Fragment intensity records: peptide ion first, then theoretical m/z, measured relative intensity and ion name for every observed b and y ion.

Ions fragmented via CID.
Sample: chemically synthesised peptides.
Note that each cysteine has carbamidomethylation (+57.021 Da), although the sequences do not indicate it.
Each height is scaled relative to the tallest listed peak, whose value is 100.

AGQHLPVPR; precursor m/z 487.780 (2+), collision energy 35
175.119 <3%>[y1] 272.172 <10%>[y2] 359.722 <17%>[y6++] 371.240 <2%>[y3] 394.183 <12%>[b4] 423.751 <2%>[y7++] 452.262 <6%>[y8++] 468.293 <100%>[y4]
507.267 <48%>[b5] 581.377 <28%>[y5] 604.320 <1%>[b6] 703.389 <8%>[b7] 718.436 <15%>[y6]

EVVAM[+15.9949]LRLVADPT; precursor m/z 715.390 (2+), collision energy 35
386.222 <1%>[y7++] 399.224 <2%>[b4] 403.182 <41%>[y4] 502.251 <3%>[y5] 514.302 <1%>[b9++] 546.259 <3%>[b5] 601.334 <1%>[y11++] 607.334 <3%>[b11++]
615.335 <10%>[y6] 659.343 <6%>[b6] 771.436 <11%>[y7] 815.444 <10%>[b7] 884.520 <7%>[y8] 928.528 <9%>[b8] 1027.597 <100%>[b9] 1031.555 <7%>[y9]

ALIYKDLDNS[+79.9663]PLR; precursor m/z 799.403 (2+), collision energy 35
288.203 <1%>[y2] 298.213 <16%>[b3] 385.256 <60%>[y3] 409.245 <2%>[b7++] 461.276 <9%>[b4] 466.758 <1%>[b8++] 505.221 <3%>[y8++] 552.254 <8%>[y4]
569.269 <27%>[y9++] 589.371 <8%>[b5] 607.279 <2%>[b10++] 650.800 <25%>[y10++] 655.805 <2%>[b11++] 666.297 <81%>[y5] 704.398 <34%>[b6] 707.342 <11%>[y11++]
712.347 <4%>[b12++] 763.884 <9%>[y12++] 781.324 <48%>[y6] 817.482 <9%>[b7] 894.408 <26%>[y7] 932.509 <100%>[b8] 1009.435 <43%>[y8] 1046.552 <9%>[b9]
1137.530 <17%>[y9] 1213.550 <3%>[b10] 1300.593 <11%>[y10] 1413.677 <3%>[y11] 1423.687 <3%>[b12]

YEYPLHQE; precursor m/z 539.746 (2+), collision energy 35
276.119 <3%>[y2] 293.113 <65%>[b2] 312.161 <1%>[y5++] 393.693 <14%>[y6++] 413.178 <6%>[y3] 456.177 <30%>[b3] 466.219 <3%>[b7++] 526.262 <4%>[y4]
553.229 <1%>[b4] 623.315 <74%>[y5] 666.313 <3%>[b5] 786.378 <100%>[y6] 803.372 <2%>[b6] 915.421 <3%>[y7] 931.431 <1%>[b7]

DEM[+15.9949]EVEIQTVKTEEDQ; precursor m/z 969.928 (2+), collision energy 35
391.146 <3%>[y3] 392.112 <3%>[b3] 475.227 <3%>[y8++] 520.189 <2%>[y4] 521.155 <6%>[b4] 620.223 <11%>[b5] 621.236 <12%>[y5] 749.266 <100%>[b6]
774.859 <2%>[b13++] 839.380 <5%>[b14++] 847.893 <4%>[y14++] 848.400 <18%>[y7] 862.350 <23%>[b7] 896.893 <13%>[b15++] 912.414 <3%>[y15++] 949.447 <28%>[y8]
990.408 <8%>[b8] 1077.506 <22%>[y9] 1091.456 <11%>[b9] 1190.525 <44%>[b10] 1318.620 <1%>[b11] 1319.633 <24%>[y11] 1418.701 <4%>[y12] 1419.667 <7%>[b12]
1547.744 <2%>[y13] 1548.710 <12%>[b13] 1677.752 <12%>[b14] 1792.779 <6%>[b15]

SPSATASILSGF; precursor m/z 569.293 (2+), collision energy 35
166.086 <25%>[y1] 185.092 <4%>[b2] 223.108 <29%>[y2] 272.124 <2%>[b3] 310.140 <55%>[y3] 343.161 <7%>[b4] 423.224 <58%>[y4] 444.209 <24%>[b5]
515.246 <25%>[b6] 536.308 <25%>[y5] 602.278 <21%>[b7] 623.340 <36%>[y6] 694.377 <37%>[y7] 715.362 <48%>[b8] 795.425 <8%>[y8] 828.446 <100%>[b9]
866.462 <4%>[y9] 915.478 <56%>[b10] 953.494 <9%>[y10] 972.500 <54%>[b11]

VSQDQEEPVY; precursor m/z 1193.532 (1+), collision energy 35
378.202 <2%>[y3] 430.193 <1%>[b4] 507.245 <4%>[y4] 558.252 <6%>[b5] 687.294 <10%>[b6] 764.346 <3%>[y6] 816.337 <88%>[b7] 879.373 <2%>[y7]
913.390 <7%>[b8] 1012.458 <100%>[b9]

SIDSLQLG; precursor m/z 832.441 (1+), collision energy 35
316.150 <3%>[b3] 317.182 <6%>[y3] 403.182 <2%>[b4] 430.266 <1%>[y4] 516.266 <13%>[b5] 517.298 <2%>[y5] 632.325 <3%>[y6] 644.325 <35%>[b6]
757.409 <100%>[b7]

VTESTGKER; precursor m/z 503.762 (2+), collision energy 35
175.119 <18%>[y1] 201.123 <12%>[b2] 304.162 <9%>[y2] 330.166 <3%>[b3] 339.182 <12%>[y6++] 403.704 <41%>[y7++] 417.198 <26%>[b4] 432.257 <9%>[y3]
454.228 <100%>[y8++] 489.278 <29%>[y4] 590.326 <21%>[y5] 677.358 <41%>[y6] 806.400 <44%>[y7] 832.405 <9%>[b8] 907.448 <6%>[y8]